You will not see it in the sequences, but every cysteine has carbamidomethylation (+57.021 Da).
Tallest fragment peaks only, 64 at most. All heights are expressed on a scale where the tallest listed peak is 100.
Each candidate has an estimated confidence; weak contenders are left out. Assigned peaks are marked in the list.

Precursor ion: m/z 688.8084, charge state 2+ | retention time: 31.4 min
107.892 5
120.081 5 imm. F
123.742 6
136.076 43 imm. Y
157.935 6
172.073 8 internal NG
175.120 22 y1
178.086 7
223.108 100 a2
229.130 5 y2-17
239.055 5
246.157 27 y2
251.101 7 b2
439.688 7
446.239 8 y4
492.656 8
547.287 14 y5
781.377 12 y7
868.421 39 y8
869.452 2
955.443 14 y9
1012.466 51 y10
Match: SYNGSSSFTAEAR
How sure: 0.99
Other possibilities: -
Molecular formula: C57H85N17O23 | Mass error: +1.3 ppm | Share of listed intensity explained: 89% | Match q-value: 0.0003 | Source protein: Uncharacterized protein (HMPREF9195_00219, A0AA87NRF9) | Protein positions: 867-879 | Measured neutral mass: 1375.602 Da | Order not fixed by the main ion series: S1-Y2, S7-F8, A10-E11

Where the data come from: Experimental condition: material: cell pellet. The digestion used trypsin. Instrument used: Q Exactive.